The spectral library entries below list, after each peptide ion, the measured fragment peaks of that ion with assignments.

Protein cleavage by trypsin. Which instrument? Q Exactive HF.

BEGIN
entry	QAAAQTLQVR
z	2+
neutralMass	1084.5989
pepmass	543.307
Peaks
101.071 | 24% "a1"
110.071 | 45%
115.087 | 8% "internal AA-CO"
120.081 | 77%
129.066 | 9%
129.102 | 88%
130.086 | 35%
136.075 | 27%
143.081 | 12% "internal AA"
143.117 | 14%
147.112 | 44%
154.097 | 29%
155.081 | 25%
158.092 | 12% "y1-NH3"
171.112 | 12%
172.107 | 29% "a2"
173.128 | 13%
175.118 | 68% "y1"
182.092 | 36% "b2-H2O"
183.076 | 14% "b2-NH3"
191.118 | 10%
192.069 | 8%
200.102 | 37% "b2"
204.134 | 9%
212.102 | 18%
215.139 | 9% "internal TL"
219.150 | 8%
224.041 | 12%
226.118 | 13%
228.135 | 8% "internal QV"
232.140 | 10%
244.165 | 22%
253.129 | 16% "b3-H2O"
254.112 | 25% "b3-NH3"
271.139 | 16% "b3"
274.187 | 13% "y2"
297.155 | 13%
301.186 | 20%
313.149 | 9%
324.166 | 10% "b4-H2O"
325.149 | 18% "b4-NH3"
342.177 | 8% "b4"
363.715 | 9% "y6-H2O²⁺"
372.225 | 15%
402.244 | 21% "y3"
448.754 | 10%
457.263 | 11%
487.287 | 26%
488.290 | 27%
515.333 | 23% "y4"
525.277 | 9%
534.301 | 100% "precursor-H2O²⁺"
616.377 | 66% "y5"
701.410 | 8%
702.415 | 11%
726.377 | 16%
727.409 | 26% "y6-NH3"
744.436 | 58% "y6"
815.466 | 45% "y7"
840.416 | 28%
886.508 | 81% "y8"
889.401 | 11%
911.483 | 12% "b9"
957.537 | 12% "y9"
END
Confidence in the match: 99%

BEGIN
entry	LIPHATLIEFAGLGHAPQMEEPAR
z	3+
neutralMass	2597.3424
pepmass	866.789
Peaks
110.071 | 36% "immonium H"
120.080 | 14% "immonium F"
136.075 | 13%
165.068 | 14%
166.060 | 21%
175.118 | 20% "y1"
192.067 | 12%
199.179 | 25% "a2"
207.123 | 15% "internal PH-CO"
209.102 | 15% "internal HA"
224.040 | 19%
227.174 | 10% "b2"
235.118 | 84% "internal PH"
276.100 | 14%
278.113 | 9%
288.202 | 10%
306.156 | 11% "internal PHA"
343.206 | 20% "y3"
387.270 | 8%
391.195 | 8%
407.202 | 8% "internal PHAT"
472.249 | 10% "y4"
479.225 | 8% "y8²⁺"
490.265 | 14%
502.286 | 10%
520.289 | 13% "internal PHATL"
557.278 | 19%
583.273 | 8% "y10²⁺"
611.779 | 9% "y11²⁺"
633.372 | 10% "b6"
658.851 | 9%
672.853 | 13%
673.356 | 14%
708.376 | 13%
712.433 | 22%
732.343 | 11%
759.047 | 20% "y21³⁺"
762.380 | 15%
785.388 | 8%
791.394 | 23% "y22³⁺"
791.730 | 38% "y22³⁺ M+1"
807.374 | 9%
826.481 | 18%
827.465 | 8%
870.400 | 8% "y16²⁺"
926.961 | 11% "y17²⁺"
939.561 | 9%
957.442 | 100% "y8"
983.492 | 9% "y18²⁺"
1028.481 | 36% "y9"
1034.012 | 16% "y19²⁺"
1069.536 | 31% "y20²⁺"
1110.579 | 8%
1113.547 | 27%
1125.618 | 16%
1165.539 | 12% "y10"
1186.607 | 9%
1187.087 | 13%
1207.651 | 9%
1222.558 | 20% "y11"
1309.667 | 10%
1369.673 | 8%
1392.657 | 14% "y13"
1456.714 | 12%
END
Confidence in the match: 99%

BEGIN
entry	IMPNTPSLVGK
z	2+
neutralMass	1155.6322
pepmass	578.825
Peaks
104.016 | 12%
104.053 | 11% "immonium M"
110.071 | 26%
115.086 | 9%
120.080 | 13%
129.102 | 33% "y1-H2O"
130.086 | 14% "y1-NH3"
136.075 | 18%
147.112 | 26% "y1"
149.044 | 9%
159.091 | 34%
167.055 | 14%
169.133 | 100%
171.148 | 25%
175.118 | 37%
178.053 | 14%
184.108 | 10%
192.068 | 27%
199.143 | 15%
204.133 | 31% "y2"
210.024 | 60%
212.102 | 45%
217.136 | 89% "a2"
224.040 | 47%
226.118 | 10%
239.093 | 20%
245.131 | 12% "b2"
250.056 | 12%
285.008 | 14%
285.155 | 9%
286.008 | 12%
299.061 | 17%
300.837 | 11%
303.203 | 14% "y3"
313.150 | 36% "internal PNT"
316.165 | 10%
333.190 | 54%
342.207 | 9% "y7-H2O²⁺"
354.212 | 13%
355.068 | 32%
356.070 | 41%
357.067 | 17%
367.062 | 10%
397.245 | 13% "internal PSLV"
434.279 | 10%
447.756 | 18% "y9-H2O²⁺"
456.760 | 47% "y9²⁺"
563.819 | 21%
592.303 | 10%
600.370 | 66% "y6"
613.355 | 14%
648.866 | 9%
677.380 | 38%
683.406 | 9% "y7-H2O"
691.378 | 13%
692.366 | 10%
701.417 | 32% "y7"
709.382 | 10%
725.908 | 33%
726.398 | 10%
769.423 | 49%
797.436 | 9%
815.460 | 32% "y8"
912.511 | 65% "y9"
END
Confidence in the match: 99%